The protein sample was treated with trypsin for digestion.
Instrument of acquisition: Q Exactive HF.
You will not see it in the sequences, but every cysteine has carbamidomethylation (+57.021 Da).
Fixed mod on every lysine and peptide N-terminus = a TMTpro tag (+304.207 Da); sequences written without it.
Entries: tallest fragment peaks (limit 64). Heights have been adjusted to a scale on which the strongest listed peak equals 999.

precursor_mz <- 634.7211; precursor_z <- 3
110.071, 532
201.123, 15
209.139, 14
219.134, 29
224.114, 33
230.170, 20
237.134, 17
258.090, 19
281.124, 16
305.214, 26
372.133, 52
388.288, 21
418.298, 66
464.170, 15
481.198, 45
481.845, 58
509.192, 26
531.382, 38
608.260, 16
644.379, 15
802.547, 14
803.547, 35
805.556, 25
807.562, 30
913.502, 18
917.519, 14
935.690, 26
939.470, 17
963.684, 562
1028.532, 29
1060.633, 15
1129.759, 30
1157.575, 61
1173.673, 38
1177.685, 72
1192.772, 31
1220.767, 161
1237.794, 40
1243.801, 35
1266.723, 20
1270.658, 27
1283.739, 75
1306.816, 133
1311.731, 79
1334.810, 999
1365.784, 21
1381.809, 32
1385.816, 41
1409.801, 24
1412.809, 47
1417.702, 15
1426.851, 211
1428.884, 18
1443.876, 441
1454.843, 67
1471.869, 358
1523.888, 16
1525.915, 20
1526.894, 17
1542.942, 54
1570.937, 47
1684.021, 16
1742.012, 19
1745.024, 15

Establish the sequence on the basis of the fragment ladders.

The precursor at m/z 634.7211, charge 3+, has a neutral mass of 1901.141 Da.

b series | from N-terminus | start H+ (1.007):
b1 418.298: +417.291 = L/I with the terminal +304.21
b2 531.382: +113.084 = L/I
b3 963.684: +432.302 = K(+304.21)
b5 1220.767: +257.083 = perhaps C(+57.02) + P, or E + Q (order unknown)
b6 1334.810: +114.043 = N
b7 1471.869: +137.059 = H
b8 1570.937: +99.068 = V
b9 1684.021: +113.084 = L/I
Delta mass, final b ion to full peptide (MH+ minus water): 200.12 = perhaps L/I + S, or T + V (order unknown)

Sequence with mass gaps: LLK<gap 257.083>NHVL<gap 200.12>. Mass does not tell L from I, so L stands for either.

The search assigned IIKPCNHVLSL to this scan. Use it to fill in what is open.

PC(cam) accounts for the 257.083 gap (calc. 257.083).
SL accounts for the 200.12 gap (calc. 200.116).
Its calculated mass is 1901.142 Da, and the precursor gives 1901.141.

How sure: 0.99
Annotation:
imm H: 110.071
y2-H2O: 201.123
internal HV-CO: 209.139
y2: 219.134
internal HV: 237.134
internal PC: 258.090
whole tag: 305.214
internal PCN: 372.133
b1: 418.298
internal PCNH: 509.192
b2: 531.382
internal PCNHV: 608.260
a3: 935.690
y8: 939.470
b3: 963.684
a5: 1192.772
b5: 1220.767
a6: 1306.816
b6: 1334.810
a7: 1443.876
b7-NH3: 1454.843
b7: 1471.869
a8: 1542.942
b8: 1570.937
b9: 1684.021